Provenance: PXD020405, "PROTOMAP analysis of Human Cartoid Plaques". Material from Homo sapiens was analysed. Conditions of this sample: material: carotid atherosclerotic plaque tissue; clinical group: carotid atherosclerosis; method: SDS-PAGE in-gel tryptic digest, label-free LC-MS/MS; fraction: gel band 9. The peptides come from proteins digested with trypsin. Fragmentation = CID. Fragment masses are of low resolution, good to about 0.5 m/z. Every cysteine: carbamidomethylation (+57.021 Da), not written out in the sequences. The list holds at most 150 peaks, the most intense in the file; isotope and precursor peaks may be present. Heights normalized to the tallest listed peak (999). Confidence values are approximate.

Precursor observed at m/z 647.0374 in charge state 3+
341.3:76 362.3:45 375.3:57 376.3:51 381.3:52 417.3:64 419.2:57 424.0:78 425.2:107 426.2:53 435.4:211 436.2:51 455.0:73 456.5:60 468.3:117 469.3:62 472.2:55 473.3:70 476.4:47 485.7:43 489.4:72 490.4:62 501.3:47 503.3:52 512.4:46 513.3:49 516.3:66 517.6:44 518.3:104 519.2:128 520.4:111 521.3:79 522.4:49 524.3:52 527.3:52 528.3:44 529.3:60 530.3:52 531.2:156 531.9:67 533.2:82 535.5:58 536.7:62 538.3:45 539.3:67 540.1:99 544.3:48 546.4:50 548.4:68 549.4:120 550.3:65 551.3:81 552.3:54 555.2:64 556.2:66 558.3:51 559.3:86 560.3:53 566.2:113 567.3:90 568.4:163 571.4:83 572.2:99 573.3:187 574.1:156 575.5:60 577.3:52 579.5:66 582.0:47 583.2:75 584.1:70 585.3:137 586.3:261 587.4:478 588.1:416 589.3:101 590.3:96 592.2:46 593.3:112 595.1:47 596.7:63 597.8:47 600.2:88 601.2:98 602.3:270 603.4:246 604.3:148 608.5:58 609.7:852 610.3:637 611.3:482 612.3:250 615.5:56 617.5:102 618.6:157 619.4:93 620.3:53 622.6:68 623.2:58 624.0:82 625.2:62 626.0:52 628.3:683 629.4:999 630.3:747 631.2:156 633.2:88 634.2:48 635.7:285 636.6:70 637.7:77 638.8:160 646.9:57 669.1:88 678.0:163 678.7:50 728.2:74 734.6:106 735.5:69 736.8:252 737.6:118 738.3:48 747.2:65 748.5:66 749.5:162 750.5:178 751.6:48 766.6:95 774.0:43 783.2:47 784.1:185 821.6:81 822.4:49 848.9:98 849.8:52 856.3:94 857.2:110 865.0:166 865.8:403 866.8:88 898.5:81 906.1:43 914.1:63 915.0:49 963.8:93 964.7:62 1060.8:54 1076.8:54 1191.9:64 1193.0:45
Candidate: LPSGLPVSLLT(-h2o)LYLDNNK
ID confidence: long shot
Other contenders: LPSGLPVS(-h2o)LLTLYLDNNK, long shot
Neutral mass: 1938.090 Da
Fragment matches (top candidate): 629.4 [y11-H2O 2+]; 587.4 [b12 2+]; 865.0 [y16 2+]; 585.3 [y5-H2O]; 468.3 [b5]; 669.1 [b13 2+]; 821.6 [y15 2+]